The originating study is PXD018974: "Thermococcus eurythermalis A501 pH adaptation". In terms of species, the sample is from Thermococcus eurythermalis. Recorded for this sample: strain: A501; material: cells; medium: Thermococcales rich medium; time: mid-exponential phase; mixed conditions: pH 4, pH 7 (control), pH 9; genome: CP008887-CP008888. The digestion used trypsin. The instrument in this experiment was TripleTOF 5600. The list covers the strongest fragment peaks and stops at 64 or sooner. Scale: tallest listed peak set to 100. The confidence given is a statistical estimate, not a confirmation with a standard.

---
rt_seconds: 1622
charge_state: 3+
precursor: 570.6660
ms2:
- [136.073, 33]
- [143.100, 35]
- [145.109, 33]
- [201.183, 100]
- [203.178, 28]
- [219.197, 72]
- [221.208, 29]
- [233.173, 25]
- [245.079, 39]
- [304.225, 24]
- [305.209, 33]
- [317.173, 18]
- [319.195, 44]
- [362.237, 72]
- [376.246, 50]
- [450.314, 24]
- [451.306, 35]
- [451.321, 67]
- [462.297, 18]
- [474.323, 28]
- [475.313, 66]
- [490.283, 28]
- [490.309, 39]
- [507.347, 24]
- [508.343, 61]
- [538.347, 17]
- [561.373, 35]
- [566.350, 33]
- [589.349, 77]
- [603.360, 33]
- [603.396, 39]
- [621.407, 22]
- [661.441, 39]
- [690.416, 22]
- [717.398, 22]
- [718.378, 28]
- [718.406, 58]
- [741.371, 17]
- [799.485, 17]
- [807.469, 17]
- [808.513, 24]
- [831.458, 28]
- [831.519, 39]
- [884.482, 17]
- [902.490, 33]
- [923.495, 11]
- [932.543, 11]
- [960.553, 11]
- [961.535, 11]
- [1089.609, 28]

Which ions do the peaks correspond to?
m/z 589.349: b3
m/z 451.321: y1
m/z 718.406: b4
m/z 376.246: b1
m/z 561.373: a3
m/z 305.209: cleaved tag
m/z 566.350: y2
m/z 902.490: b6
m/z 490.283: b2
m/z 831.458: b5
m/z 462.297: a2
m/z 884.482: b6-H2O

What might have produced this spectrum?
(+304.21)-ANVELALEDK(+304.21) (confidence 99%)